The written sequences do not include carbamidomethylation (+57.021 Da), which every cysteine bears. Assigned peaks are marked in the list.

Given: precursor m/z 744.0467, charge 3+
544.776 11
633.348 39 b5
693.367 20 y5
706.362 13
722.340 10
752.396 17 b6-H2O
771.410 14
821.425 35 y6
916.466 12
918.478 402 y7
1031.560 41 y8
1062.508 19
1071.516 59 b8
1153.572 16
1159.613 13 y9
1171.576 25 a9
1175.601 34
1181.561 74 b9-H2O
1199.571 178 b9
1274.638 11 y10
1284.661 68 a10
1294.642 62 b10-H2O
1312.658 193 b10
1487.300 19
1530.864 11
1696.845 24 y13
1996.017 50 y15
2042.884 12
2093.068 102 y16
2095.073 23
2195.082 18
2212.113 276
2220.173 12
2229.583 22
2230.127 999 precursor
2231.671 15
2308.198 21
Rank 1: HPWIVHWDQLPQYQLNR (99%)
Mods: none | Monoisotopic mass: 2229.1232 Da | Precursor error: -2.2 ppm | Intensity explained: 81% | Bond coverage: 10 of 16 | Protein: Ribosomal protein S6 kinase alpha-3 (Rps6ka3, P18654) | Position in protein: 676-692 | Protein's organism: Mus musculus | Order not fixed by the main ion series: W3-I4, H6-W7, Y13-R17

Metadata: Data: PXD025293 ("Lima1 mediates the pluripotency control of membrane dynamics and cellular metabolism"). This one is from Mus musculus. Sample conditions: treatment: proximity-dependent biotinylation of Lima1 interactors; extract: anti-biotin antibody enrichment of biotinylated peptides. The sample was digested using trypsin. MS/MS acquired on timsTOF Pro. Fragment peaks have been charge-reduced to 1+ wherever their charge could be determined.